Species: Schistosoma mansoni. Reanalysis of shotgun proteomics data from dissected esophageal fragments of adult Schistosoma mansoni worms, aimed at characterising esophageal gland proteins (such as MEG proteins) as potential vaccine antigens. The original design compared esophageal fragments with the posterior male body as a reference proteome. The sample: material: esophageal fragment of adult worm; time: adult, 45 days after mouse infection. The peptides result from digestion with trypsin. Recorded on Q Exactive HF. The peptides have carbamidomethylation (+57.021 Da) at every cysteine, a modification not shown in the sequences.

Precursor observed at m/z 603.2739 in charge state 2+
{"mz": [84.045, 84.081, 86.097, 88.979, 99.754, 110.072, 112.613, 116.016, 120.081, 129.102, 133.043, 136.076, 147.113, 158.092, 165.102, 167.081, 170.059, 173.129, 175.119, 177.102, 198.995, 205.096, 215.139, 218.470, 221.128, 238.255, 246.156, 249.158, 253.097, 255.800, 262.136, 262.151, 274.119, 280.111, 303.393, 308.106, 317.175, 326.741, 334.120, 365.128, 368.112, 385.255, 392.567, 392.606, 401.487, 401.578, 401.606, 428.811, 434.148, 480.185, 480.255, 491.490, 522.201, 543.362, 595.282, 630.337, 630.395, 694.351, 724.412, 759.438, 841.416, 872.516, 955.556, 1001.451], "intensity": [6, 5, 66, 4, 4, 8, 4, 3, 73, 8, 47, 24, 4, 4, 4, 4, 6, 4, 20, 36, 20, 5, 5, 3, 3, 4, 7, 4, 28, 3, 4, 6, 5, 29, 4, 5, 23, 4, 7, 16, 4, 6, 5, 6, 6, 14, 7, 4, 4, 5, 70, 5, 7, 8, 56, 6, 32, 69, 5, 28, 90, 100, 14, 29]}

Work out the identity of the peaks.
  175.119 y1
  262.151 y2
  480.255 y4
  595.282 y5
  694.351 y6
  841.416 y7
  1001.451 y8
  205.096 b2
  365.128 b3
  158.092 y1-NH3
  177.102 a2
  280.111 FC-CO internal
  308.106 FC internal
  522.201 CFVD internal
  120.081 Imm-F
  133.043 Imm-C(cam)

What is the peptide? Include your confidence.
GFCFVDFASR
Conf.: confident, 99%
Apparently also in the isolation window: WM[+15.9949]LESLAIAR [z=2] - y2 246.156, b2 334.120, y5 543.362, y6 630.395, y7 759.438, y8 872.516